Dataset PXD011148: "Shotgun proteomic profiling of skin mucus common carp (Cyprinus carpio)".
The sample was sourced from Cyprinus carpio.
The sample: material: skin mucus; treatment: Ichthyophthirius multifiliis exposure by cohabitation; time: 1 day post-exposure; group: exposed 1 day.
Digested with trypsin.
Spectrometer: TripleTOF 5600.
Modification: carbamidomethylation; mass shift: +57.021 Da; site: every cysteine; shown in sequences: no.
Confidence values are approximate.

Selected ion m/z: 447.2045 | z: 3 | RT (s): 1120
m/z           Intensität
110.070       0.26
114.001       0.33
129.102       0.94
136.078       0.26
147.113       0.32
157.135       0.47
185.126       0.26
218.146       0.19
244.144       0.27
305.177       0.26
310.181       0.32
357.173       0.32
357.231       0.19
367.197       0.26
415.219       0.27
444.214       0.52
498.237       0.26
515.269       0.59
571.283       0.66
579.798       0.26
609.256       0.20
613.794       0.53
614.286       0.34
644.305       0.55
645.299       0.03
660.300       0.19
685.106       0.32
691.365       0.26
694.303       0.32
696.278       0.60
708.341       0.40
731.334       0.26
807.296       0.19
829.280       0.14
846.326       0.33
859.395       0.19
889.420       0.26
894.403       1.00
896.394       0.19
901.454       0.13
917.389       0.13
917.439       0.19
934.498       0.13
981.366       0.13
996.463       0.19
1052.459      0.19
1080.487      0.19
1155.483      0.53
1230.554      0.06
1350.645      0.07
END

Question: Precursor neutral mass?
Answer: 1338.592 Da [(m/z − 1.00728) × 3].

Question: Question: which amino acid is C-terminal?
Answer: K (lysine).

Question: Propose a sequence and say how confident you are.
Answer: ALCTGEHGFGYK (confidence 0.90)

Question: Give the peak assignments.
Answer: 110.070 imm H; 129.102 y1-H2O; 136.078 imm Y; 147.113 y1; 157.135 a2; 185.126 b2; 310.181 y2; 367.197 y3; 498.237 y9²⁺; 571.283 y5; 708.341 y6; 894.403 y8; 1155.483 y10

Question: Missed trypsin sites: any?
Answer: Count: 0.